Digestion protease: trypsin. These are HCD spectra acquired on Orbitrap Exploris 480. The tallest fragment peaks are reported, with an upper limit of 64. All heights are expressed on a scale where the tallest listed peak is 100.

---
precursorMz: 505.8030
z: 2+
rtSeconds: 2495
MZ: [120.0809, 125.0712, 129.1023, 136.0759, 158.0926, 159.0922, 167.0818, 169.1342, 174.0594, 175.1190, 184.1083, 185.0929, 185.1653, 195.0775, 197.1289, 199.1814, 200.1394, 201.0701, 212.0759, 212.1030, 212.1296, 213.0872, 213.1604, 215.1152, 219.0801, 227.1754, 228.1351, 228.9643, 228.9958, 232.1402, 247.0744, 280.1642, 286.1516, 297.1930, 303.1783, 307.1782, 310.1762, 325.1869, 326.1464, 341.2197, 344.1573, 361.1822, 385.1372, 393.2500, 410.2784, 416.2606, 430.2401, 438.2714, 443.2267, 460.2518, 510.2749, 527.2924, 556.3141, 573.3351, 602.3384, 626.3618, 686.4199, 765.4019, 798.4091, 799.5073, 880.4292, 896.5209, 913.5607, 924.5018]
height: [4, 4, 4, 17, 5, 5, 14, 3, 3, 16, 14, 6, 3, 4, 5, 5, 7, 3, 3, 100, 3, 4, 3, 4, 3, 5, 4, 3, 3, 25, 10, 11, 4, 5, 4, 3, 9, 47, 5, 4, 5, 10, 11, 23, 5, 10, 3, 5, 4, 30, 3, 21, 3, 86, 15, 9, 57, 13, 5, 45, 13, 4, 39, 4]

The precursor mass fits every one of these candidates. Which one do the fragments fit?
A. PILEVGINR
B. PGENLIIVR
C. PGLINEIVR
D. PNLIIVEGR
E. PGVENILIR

D, that is, PNLIIVEGR. Matched b and y ions by option: 2 for A, 2 for B, 2 for C, 10 for D and 2 for E.

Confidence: very strong
Ion assignments:
- 212.1030: b_2
- 573.3351: y_5
- 686.4199: y_6
- 325.1869: b_3
- 799.5073: y_7
- 460.2518: y_4
- 232.1402: y_2
- 175.1190: y_1
- 184.1083: a_2
- 361.1822: y_3
- 200.1394: int(NL-CO)
- 227.1754: int(LI)
- 297.1930: a_3
- 438.2714: b_4
- 199.1814: int(LI-CO)
- 158.0926: y_1-NH3
- 410.2784: a_4
- 344.1573: y_3-NH3
- 228.1351: int(NL)
- 215.1152: y_2-NH3
- 341.2197: int(NLI)
- 443.2267: y_4-NH3
- 195.0775: b_2-NH3
- 896.5209: y_8-NH3
- 213.1604: int(IV)
- 556.3141: y_5-NH3
- 307.1782: b_3-H2O
- 185.1653: int(IV-CO)